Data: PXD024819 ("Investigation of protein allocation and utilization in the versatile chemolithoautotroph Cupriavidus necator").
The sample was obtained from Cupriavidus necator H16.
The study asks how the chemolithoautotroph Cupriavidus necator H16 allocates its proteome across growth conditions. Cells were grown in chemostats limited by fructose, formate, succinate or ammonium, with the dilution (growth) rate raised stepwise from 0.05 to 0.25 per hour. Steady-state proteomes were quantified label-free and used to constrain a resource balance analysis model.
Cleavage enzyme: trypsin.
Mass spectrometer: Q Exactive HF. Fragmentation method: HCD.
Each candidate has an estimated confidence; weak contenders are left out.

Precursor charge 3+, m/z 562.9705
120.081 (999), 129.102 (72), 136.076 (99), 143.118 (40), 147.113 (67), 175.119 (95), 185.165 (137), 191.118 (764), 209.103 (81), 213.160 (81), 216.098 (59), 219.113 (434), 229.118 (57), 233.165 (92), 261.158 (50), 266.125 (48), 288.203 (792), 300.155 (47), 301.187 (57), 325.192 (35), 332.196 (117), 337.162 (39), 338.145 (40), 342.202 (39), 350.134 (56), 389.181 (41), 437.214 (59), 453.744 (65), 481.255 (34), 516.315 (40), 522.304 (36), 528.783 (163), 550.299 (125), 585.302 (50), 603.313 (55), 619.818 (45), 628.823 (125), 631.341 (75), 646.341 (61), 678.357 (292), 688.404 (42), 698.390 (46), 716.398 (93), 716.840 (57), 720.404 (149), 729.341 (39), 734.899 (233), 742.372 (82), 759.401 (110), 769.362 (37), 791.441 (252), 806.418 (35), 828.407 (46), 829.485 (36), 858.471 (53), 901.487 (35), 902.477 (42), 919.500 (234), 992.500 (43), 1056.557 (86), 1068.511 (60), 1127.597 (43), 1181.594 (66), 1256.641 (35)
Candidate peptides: {"AFLVEAHQAGIFDIR": 0.99}
Modifications: none | Chemical formula: C78H119N21O21 | Precursor error: +0.4 ppm | Share of listed intensity explained: 78% | Protein match: Protein-export protein SecB (secB, Q0KET5) | Protein positions: 77-91 | Taxon: Cupriavidus necator | Order not fixed by the main ion series: A1-F2, G10-I11, F12-D13
Fragment annotation:
ion	m/z
immonium F	120.081
y1	175.119
int LV-CO	185.165
a2	191.118
int AH	209.103
int LV	213.160
b2	219.113
int VE	229.118
int FL-CO	233.165
int FL	261.158
int HQ	266.125
y2	288.203
int VEA	300.155
b3	332.196
int AHQ	337.162
int EAH	338.145
int LVE	342.202
int VEAH	437.214
y9 2+	528.783
y4	550.299
y11-H2O 2+	619.818
y11 2+	628.823
b6	631.341
y12 2+	678.357
y6	720.404
y13 2+	734.899
y7	791.441
y8-H2O	901.487
y8-NH3	902.477
y8	919.500
y9	1056.557
y10	1127.597
y11	1256.641